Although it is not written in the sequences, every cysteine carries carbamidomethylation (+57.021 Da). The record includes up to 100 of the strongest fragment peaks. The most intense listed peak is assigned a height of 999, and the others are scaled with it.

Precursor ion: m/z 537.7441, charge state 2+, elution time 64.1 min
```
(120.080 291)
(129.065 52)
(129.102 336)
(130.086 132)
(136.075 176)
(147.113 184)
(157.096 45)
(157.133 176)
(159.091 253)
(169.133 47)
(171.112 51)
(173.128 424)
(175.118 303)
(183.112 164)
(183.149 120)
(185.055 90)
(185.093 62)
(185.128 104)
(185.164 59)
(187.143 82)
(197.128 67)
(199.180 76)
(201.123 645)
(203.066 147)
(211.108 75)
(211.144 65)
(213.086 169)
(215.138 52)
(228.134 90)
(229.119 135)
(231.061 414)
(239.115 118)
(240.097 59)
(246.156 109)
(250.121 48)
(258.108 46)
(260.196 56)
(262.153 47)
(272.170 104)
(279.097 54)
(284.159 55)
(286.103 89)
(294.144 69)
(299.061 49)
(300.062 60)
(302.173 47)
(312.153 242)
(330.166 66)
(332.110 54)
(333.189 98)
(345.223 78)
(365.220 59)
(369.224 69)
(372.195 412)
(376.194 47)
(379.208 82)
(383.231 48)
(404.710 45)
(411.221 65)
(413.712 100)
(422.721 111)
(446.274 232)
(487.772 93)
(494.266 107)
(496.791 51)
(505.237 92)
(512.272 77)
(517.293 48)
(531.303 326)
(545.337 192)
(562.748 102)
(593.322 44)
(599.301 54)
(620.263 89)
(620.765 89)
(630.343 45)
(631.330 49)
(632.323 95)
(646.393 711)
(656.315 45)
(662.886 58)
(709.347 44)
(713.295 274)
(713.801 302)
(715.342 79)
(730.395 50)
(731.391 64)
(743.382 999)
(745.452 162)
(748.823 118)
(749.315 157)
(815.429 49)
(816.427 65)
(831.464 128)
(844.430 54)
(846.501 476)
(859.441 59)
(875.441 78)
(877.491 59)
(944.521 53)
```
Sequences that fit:
1. DDTPDWVAR: 99%
Precursor mass error: -3.9 ppm
Backbone bonds with an ion: 6 of 8
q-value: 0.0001
Observed mass: 1073.474 Da
Order not fixed by the main ion series: P4-D5
Fragment ions:
| m/z | ion |
|---|---|
| 743.382 | y6 |
| 231.061 | b2 |
| 372.195 | y6^2+ |
| 531.303 | y4 |
| 175.118 | y1 |
| 159.091 | imm W |
| 203.066 | a2 |
| 422.721 | y7^2+ |
| 246.156 | y2 |
| 413.712 | y7-H2O^2+ |
| 345.223 | y3 |
| 844.430 | y7 |
| 332.110 | b3 |

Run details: Sample origin: Cricetulus griseus. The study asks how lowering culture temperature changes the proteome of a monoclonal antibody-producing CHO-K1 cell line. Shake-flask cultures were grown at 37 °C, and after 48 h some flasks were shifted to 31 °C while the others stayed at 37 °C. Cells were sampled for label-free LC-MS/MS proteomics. Sample details: strain: CHO-K1 (monoclonal antibody producing); material: cells; medium: SFM-II; treatment: temperature shift to 31 °C. Enzyme: trypsin. The spectra come from Orbitrap Eclipse, and fragmentation was by HCD.